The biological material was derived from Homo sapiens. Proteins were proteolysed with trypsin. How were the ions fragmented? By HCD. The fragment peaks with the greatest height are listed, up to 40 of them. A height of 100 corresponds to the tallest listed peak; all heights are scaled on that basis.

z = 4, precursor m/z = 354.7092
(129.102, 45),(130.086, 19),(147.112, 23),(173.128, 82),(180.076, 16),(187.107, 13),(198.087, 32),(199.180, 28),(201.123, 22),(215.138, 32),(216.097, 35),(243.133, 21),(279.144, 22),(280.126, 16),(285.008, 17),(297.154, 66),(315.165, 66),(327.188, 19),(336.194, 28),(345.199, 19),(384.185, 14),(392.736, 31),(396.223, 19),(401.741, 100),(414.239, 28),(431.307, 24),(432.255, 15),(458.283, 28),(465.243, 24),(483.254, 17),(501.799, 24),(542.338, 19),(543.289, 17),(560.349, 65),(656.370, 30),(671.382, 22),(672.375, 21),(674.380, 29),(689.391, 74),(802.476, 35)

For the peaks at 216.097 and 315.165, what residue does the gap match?
The two peaks differ by 99.068; this matches valine (V), residue mass 99.068.

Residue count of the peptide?
Length: 12 residues.

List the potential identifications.
QSVVSLLEERKK, probability 0.99

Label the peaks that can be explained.
147.112 → y1
431.307 → y3
560.349 → y4
689.391 → y5
345.199 → y5^2
802.476 → y6
401.741 → y6^2
458.283 → y7^2
501.799 → y8^2
216.097 → b2
315.165 → b3
129.102 → y1-H2O
130.086 → y1-NH3
542.338 → y4-H2O
671.382 → y5-H2O
336.194 → y5-H2O^2
392.736 → y6-H2O^2
198.087 → b2-H2O
297.154 → b3-H2O
396.223 → b4-H2O
483.254 → b5-H2O
173.128 → int SL-CO
187.107 → int SV
201.123 → int SL
215.138 → int LE-CO
243.133 → int LE
543.289 → int EERK

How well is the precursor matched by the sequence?
Against the calculated m/z of 354.7109, the error is -4.7 ppm.

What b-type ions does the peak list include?
b2 and b3.

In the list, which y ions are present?
y1, y3, y4, y5, y6, y7 and y8.

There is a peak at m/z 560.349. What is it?
Peak at m/z 560.349, assigned y4: the last 4 residues (ERKK), charge 1+.